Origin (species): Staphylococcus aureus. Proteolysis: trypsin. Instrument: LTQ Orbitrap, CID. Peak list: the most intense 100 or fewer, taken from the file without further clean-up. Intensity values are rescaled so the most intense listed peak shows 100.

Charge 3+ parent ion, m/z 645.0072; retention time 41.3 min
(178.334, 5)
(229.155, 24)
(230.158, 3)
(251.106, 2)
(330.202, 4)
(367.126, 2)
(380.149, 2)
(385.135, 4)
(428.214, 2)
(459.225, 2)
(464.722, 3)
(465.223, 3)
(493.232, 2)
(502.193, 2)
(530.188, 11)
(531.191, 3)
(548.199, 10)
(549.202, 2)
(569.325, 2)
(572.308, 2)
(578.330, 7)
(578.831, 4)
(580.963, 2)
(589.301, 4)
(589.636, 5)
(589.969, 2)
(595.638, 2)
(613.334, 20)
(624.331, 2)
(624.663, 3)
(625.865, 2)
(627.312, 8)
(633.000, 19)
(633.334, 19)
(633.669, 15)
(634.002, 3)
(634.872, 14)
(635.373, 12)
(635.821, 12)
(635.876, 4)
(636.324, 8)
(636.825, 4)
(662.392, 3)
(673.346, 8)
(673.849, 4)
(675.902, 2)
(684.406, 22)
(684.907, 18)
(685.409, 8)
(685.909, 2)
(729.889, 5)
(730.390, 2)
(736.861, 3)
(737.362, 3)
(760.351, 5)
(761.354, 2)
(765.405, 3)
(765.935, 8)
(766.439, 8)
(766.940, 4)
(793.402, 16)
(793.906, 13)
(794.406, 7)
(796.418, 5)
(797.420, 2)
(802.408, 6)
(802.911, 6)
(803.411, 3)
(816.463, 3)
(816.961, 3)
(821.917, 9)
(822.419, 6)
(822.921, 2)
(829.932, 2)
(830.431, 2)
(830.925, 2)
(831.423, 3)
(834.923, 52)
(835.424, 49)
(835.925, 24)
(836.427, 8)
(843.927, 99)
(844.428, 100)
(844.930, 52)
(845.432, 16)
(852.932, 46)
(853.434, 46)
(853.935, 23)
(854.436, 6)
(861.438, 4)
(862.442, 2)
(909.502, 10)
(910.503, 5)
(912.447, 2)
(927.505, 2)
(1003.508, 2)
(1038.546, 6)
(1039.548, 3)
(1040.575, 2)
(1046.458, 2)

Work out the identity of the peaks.
b(15)-H2O++ 13C at 844.43, b(15)-H2O++ at 843.93, b(15)-H2O++ 13C2 at 844.93, b(15)++ at 852.93, b(15)++ 13C at 853.43, y(2) at 229.16, b(15)++ 13C2 at 853.94, y(12)++ at 684.41, y(12)++ 13C at 684.91, b(14)-H2O++ at 793.40, b(15)-H2O++ 13C3 at 845.43, y(11)++ at 634.87, b(14)-H2O++ 13C at 793.91, y(11)++ 13C at 635.37, b(5)-H2O at 548.20, y(13)++ 13C at 766.44, y(12)++ 13C2 at 685.41, y(13)++ at 765.94, y(10)++ at 578.33, b(14)-H2O++ 13C2 at 794.41, b(14)++ at 802.41, b(14)++ 13C at 802.91, b(15)++ 13C3 at 854.44, b(7)-H2O at 760.35, b(4)-H2O at 385.14, y(11)++ 13C2 at 635.88, y(10)++ 13C at 578.83, y(3) at 330.20, y(13)++ 13C2 at 766.94, b(13)-H2O++ at 736.86, b(14)++ 13C2 at 803.41, y(14)++ at 816.46, y(14)++ 13C at 816.96, y(2) 13C at 230.16, b(13)-H2O++ 13C at 737.36, y(12)++ 13C3 at 685.91, b(5)-H2O 13C at 549.20, b(7)-H2O 13C at 761.35, y(11)-H2O++ at 625.87, y(10)-H2O++ at 569.33

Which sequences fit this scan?
EGDTYVIPHVHELLTPL, probability 0.99

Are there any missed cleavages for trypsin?
None present.

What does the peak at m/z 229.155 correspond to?
Identity of m/z 229.155: y(2) - the last 2 residues (PL), charge 1+.